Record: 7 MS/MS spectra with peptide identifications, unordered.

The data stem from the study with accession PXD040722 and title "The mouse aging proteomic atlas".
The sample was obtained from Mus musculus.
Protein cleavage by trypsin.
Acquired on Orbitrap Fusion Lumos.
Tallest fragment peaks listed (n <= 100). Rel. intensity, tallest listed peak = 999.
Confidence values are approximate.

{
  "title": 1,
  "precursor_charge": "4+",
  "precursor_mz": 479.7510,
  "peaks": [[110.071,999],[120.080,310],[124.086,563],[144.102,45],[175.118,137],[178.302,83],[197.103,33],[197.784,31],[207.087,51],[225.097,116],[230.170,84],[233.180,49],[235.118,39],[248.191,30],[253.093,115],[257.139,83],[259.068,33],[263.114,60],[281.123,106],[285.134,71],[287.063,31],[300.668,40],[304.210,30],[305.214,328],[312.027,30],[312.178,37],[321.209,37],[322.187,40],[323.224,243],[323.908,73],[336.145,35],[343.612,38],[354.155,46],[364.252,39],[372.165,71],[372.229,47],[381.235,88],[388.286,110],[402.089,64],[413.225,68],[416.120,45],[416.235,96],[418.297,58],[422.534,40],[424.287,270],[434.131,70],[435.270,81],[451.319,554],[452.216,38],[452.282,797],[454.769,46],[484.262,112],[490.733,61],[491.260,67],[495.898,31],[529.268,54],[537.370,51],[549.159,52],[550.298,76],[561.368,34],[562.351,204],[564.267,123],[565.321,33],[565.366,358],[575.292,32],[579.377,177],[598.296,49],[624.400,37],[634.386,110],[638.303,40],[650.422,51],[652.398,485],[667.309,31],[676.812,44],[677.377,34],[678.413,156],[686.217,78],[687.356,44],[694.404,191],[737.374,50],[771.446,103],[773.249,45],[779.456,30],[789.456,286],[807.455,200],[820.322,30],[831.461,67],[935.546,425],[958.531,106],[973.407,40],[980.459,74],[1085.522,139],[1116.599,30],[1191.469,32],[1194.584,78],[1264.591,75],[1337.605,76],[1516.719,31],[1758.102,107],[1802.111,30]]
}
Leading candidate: [+304.2071]-FLSHFC[+45.9877]HDQK[+304.2071]
Certainty: 0.90
Not ruled out: none
Annotated peaks: 451.319 is y1 +K[+304.2071], 579.377 is y2 +Q, 694.404 is y3 +D, 831.461 is y4 +H, 416.235 is y4++, 980.459 is y5 +C[+45.9877], 490.733 is y5++, 564.267 is y6++ +F, 1264.591 is y7 +H, 452.282 is b1 +[+304.2071]-F, 565.366 is b2 +L, 652.398 is b3 +S, 789.456 is b4 +H, 1085.522 is b6 +FC[+45.9877], 1337.605 is b8 +HD, 561.368 is y2-H2O, 562.351 is y2-NH3, 677.377 is y3-NH3, 667.309 is y8-H2O++, 634.386 is b3-H2O, 771.446 is b4-H2O, 424.287 is a1, 537.370 is a2, 624.400 is a3, 197.103 is int(SH-CO), 207.087 is int(SH-H2O), 225.097 is int(SH), 253.093 is int(HD), 257.139 is int(HF-CO), 259.068 is int(C[+45.9877]H-CO), 285.134 is int(HF), 287.063 is int(C[+45.9877]H), 354.155 is int(SHF-H2O), 372.165 is int(SHF), 402.089 is int(C[+45.9877]HD), 434.131 is int(HFC[+45.9877]), 549.159 is int(FC[+45.9877]HD), 110.071 is imm. H, 120.080 is imm. F, 305.214 is cleaved tag

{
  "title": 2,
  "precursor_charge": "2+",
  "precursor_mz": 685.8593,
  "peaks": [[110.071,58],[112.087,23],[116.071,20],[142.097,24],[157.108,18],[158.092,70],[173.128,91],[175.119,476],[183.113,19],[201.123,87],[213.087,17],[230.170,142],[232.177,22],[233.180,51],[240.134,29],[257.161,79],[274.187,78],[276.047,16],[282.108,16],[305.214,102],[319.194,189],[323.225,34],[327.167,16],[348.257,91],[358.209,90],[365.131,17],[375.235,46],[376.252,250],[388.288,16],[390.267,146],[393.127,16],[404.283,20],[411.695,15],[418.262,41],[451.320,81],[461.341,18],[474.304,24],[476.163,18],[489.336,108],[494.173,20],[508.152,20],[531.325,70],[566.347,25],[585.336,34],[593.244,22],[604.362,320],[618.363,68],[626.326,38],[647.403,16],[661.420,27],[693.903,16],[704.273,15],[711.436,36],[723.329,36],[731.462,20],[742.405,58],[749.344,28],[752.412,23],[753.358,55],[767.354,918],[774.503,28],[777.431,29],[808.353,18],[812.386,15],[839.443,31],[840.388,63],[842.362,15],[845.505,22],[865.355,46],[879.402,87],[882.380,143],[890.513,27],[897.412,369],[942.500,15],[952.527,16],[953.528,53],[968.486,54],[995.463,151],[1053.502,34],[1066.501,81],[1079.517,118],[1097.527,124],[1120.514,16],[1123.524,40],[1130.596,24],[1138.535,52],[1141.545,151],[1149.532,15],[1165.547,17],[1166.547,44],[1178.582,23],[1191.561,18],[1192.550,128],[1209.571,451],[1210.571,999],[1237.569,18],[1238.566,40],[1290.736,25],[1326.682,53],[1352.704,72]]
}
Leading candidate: [+304.2071]-ALDC[+45.9877]SGVTVR
Certainty: 0.90
Not ruled out: none
Annotated peaks: 175.119 is y1 +R, 274.187 is y2 +V, 375.235 is y3 +T, 474.304 is y4 +V, 531.325 is y5 +G, 618.363 is y6 +S, 767.354 is y7 +C[+45.9877], 882.380 is y8 +D, 995.463 is y9 +L, 376.252 is b1 +[+304.2071]-A, 489.336 is b2 +L, 604.362 is b3 +D, 753.358 is b4 +C[+45.9877], 840.388 is b5 +S, 897.412 is b6 +G, 1097.527 is b8 +VT, 157.108 is y1-H2O, 158.092 is y1-NH3, 257.161 is y2-NH3, 358.209 is y3-NH3, 749.344 is y7-H2O, 865.355 is y8-NH3, 879.402 is b6-H2O, 1079.517 is b8-H2O, 1178.582 is b9-H2O, 348.257 is a1, 461.341 is a2, 173.128 is int(VT-CO), 183.113 is int(VT-H2O), 201.123 is int(VT), 393.127 is int(C[+45.9877]SGV), 112.087 is imm. R-NH3, 305.214 is cleaved tag

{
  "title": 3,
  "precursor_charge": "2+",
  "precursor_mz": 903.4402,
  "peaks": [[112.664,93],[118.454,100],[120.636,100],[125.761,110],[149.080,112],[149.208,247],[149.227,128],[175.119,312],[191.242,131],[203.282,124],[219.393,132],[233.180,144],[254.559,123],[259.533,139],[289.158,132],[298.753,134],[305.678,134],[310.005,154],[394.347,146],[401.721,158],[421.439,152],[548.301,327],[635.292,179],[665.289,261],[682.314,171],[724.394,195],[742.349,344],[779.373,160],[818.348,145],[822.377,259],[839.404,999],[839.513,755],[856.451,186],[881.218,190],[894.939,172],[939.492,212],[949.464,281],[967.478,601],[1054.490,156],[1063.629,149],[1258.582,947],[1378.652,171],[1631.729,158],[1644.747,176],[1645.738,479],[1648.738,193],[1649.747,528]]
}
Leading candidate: [TMTpro]-QDGFSQPPPGNSDR
Certainty: 0.90
Not ruled out: none
Theoretical neutral mass: 1804.8665 Da | Precursor mass error: -0.4 ppm | Cleavages seen: 5 of 13
Annotated peaks: 175.119 is y1 +R, 742.349 is y7, 839.404 is y8 +P, 1054.490 is y10 +SQ, 1258.582 is y12 +GF, 548.301 is b2 +[TMTpro]-QD, 967.478 is b6, 822.377 is y8-NH3, 949.464 is b6-H2O, 939.492 is a6

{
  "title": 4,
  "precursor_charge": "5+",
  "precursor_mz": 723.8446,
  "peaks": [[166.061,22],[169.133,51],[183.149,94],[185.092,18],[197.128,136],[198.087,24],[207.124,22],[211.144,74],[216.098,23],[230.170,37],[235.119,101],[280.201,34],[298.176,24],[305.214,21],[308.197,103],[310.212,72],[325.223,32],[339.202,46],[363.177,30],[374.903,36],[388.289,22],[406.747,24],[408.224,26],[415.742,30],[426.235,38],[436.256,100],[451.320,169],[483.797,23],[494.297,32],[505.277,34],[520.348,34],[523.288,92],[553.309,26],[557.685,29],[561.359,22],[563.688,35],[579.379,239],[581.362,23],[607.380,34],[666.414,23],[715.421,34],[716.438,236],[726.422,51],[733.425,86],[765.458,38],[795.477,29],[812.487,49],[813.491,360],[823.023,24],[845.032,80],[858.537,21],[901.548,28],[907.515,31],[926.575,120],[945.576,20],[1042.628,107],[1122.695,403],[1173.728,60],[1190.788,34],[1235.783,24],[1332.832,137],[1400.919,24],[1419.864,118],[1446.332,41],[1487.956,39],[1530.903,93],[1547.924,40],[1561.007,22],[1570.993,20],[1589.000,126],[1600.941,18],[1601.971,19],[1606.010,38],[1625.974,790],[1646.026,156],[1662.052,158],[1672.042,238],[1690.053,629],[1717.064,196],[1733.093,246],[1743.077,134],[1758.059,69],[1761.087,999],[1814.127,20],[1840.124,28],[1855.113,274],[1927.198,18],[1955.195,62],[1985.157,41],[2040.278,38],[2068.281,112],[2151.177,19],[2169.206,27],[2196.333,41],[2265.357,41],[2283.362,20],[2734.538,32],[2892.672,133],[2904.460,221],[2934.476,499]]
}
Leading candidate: [TMTpro]-SK[TMTpro]RPIPISTTAPPIQSPLPVIPHQK[TMTpro]
Certainty: 0.99
Not ruled out: none
Theoretical neutral mass: 3614.1857 Da | Precursor mass error: +0.2 ppm | Cleavages seen: 18 of 24
Annotated peaks: 451.320 is y1 +K[TMTpro], 579.379 is y2 +Q, 716.438 is y3 +H, 813.491 is y4 +P, 926.575 is y5 +I, 1122.695 is y7 +PV, 374.903 is y7+++, 1235.783 is y8 +L, 1332.832 is y9 +P, 1419.864 is y10 +S, 1547.924 is y11 +Q, 1758.059 is y13 +PI, 1855.113 is y14 +P, 1190.788 is b5, 1400.919 is b7 +PI, 1487.956 is b8 +S, 1589.000 is b9 +T, 1690.053 is b10 +T, 1761.087 is b11 +A, 1955.195 is b13 +PP, 2068.281 is b14 +I, 2196.333 is b15 +Q, 2283.362 is b16 +S, 795.477 is y4-H2O, 1530.903 is y11-NH3, 765.458 is y11-H2O++, 1570.993 is b9-H2O, 1672.042 is b10-H2O, 1743.077 is b11-H2O, 1840.124 is b12-H2O, 2265.357 is b16-H2O, 1561.007 is a9, 1662.052 is a10, 1733.093 is a11, 1927.198 is a13, 2040.278 is a14, 169.133 is int(PV-CO), 183.149 is int(PI-CO), 185.092 is int(SP), 197.128 is int(PV), 198.087 is int(QS-H2O), 207.124 is int(PH-CO), 211.144 is int(PI), 216.098 is int(QS), 235.119 is int(PH), 298.176 is int(PIS), 308.197 is int(PIP), 310.212 is int(LPV), 339.202 is int(PIQ), 363.177 is int(PHQ), 426.235 is int(PIQS), 436.256 is int(PPIQ), 520.348 is int(PLPVI), 523.288 is int(PPIQS), 305.214 is cleaved tag

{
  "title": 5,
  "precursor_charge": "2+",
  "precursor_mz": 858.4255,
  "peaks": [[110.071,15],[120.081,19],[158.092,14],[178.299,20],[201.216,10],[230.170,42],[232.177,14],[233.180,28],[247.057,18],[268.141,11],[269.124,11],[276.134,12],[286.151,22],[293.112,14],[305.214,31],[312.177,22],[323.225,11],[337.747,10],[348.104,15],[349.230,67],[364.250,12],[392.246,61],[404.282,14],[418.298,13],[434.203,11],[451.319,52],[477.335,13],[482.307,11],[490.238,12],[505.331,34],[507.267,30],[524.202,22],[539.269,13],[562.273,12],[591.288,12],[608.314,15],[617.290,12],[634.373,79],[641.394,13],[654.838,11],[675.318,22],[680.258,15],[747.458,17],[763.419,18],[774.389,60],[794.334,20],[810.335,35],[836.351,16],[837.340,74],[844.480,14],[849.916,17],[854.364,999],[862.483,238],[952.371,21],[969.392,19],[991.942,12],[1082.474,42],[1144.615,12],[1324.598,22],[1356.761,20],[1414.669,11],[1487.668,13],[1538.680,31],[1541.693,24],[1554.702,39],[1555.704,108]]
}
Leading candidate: [+304.2071]-SLELDPC[+45.9877]TGFQR
Certainty: 0.90
Not ruled out: none
Annotated peaks: 507.267 is y4, 608.314 is y5 +T, 854.364 is y7 +PC[+45.9877], 969.392 is y8 +D, 1082.474 is y9 +L, 1324.598 is y11 +LE, 392.246 is b1 +[+304.2071]-S, 505.331 is b2 +L, 634.373 is b3 +E, 747.458 is b4 +L, 862.483 is b5 +D, 158.092 is y1-NH3, 286.151 is y2-NH3, 490.238 is y4-NH3, 591.288 is y5-NH3, 836.351 is y7-H2O, 837.340 is y7-NH3, 952.371 is y8-NH3, 844.480 is b5-H2O, 364.250 is a1, 477.335 is a2, 849.916 is p-NH3++, 247.057 is int(PC[+45.9877]), 276.134 is int(FQ), 348.104 is int(PC[+45.9877]T), 434.203 is int(TGFQ), 120.081 is imm. F, 305.214 is cleaved tag

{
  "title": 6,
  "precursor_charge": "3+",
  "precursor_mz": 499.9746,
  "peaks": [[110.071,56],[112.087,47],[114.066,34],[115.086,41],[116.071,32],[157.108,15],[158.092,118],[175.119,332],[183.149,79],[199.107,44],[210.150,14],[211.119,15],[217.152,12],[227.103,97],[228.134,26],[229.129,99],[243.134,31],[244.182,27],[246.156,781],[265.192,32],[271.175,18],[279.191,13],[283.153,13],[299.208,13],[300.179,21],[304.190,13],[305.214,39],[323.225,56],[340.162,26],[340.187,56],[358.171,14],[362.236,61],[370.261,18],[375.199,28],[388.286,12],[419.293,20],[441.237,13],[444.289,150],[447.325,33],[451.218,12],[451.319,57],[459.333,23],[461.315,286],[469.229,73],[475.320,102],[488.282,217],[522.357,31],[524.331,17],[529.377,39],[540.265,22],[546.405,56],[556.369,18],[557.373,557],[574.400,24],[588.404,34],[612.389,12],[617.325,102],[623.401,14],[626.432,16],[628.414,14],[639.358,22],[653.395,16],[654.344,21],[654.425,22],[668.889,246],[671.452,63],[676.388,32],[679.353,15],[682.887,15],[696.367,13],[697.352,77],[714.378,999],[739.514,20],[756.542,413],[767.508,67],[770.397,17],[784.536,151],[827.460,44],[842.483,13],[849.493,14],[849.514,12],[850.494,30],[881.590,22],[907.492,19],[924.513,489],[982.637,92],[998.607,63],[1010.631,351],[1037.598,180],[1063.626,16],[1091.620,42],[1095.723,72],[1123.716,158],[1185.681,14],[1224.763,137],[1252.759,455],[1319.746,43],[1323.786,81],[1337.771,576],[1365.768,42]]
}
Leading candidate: [TMTpro]-RIPIPELEAR
Certainty: 0.99
Not ruled out: none
Theoretical neutral mass: 1496.9000 Da | Precursor mass error: +1.3 ppm | Cleavages seen: 9 of 9
Annotated peaks: 175.119 is y1 +R, 246.156 is y2 +A, 375.199 is y3 +E, 488.282 is y4 +L, 617.325 is y5 +E, 714.378 is y6 +P, 827.460 is y7 +I, 924.513 is y8 +P, 1037.598 is y9 +I, 461.315 is b1 +[TMTpro]-R, 574.400 is b2 +I, 671.452 is b3 +P, 784.536 is b4 +I, 881.590 is b5 +P, 1010.631 is b6 +E, 1123.716 is b7 +L, 1252.759 is b8 +E, 1323.786 is b9 +A, 157.108 is y1-H2O, 158.092 is y1-NH3, 229.129 is y2-NH3, 358.171 is y3-NH3, 696.367 is y6-H2O, 697.352 is y6-NH3, 907.492 is y8-NH3, 557.373 is b2-NH3, 279.191 is b2-NH3++, 654.425 is b3-NH3, 767.508 is b4-NH3, 653.395 is b9-H2O++, 546.405 is a2, 756.542 is a4, 982.637 is a6, 1095.723 is a7, 1224.763 is a8, 199.107 is int(PE-CO), 227.103 is int(PE), 243.134 is int(EL), 340.187 is int(IPE), 469.229 is int(PELE), 540.265 is int(PELEA), 112.087 is imm. R-NH3, 305.214 is cleaved tag

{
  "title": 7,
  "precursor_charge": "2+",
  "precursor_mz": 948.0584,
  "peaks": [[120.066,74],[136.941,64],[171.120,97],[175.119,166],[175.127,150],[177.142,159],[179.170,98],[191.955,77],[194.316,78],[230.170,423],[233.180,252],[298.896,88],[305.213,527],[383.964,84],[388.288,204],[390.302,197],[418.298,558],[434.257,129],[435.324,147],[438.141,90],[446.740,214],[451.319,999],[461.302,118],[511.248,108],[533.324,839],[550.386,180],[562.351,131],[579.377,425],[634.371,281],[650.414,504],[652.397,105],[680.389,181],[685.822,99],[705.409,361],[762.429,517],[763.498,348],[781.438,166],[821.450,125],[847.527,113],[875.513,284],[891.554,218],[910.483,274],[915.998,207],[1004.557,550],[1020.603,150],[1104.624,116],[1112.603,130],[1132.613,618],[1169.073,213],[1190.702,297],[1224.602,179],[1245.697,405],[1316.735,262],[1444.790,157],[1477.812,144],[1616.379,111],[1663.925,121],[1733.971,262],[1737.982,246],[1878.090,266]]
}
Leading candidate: [TMTpro]-LDTAGLEQLAQK[TMTpro]
Certainty: 0.99
Not ruled out: none
Theoretical neutral mass: 1894.1021 Da | Precursor mass error: +0.1 ppm | Cleavages seen: 11 of 11
Annotated peaks: 451.319 is y1 +K[TMTpro], 579.377 is y2 +Q, 650.414 is y3 +A, 763.498 is y4 +L, 891.554 is y5 +Q, 1020.603 is y6 +E, 1190.702 is y8 +GL, 1477.812 is y11 +DTA, 418.298 is b1 +[TMTpro]-L, 533.324 is b2 +D, 634.371 is b3 +T, 705.409 is b4 +A, 762.429 is b5 +G, 875.513 is b6 +L, 1004.557 is b7 +E, 1132.613 is b8 +Q, 1245.697 is b9 +L, 1316.735 is b10 +A, 1444.790 is b11 +Q, 562.351 is y2-NH3, 390.302 is a1, 1104.624 is a8, 305.213 is cleaved tag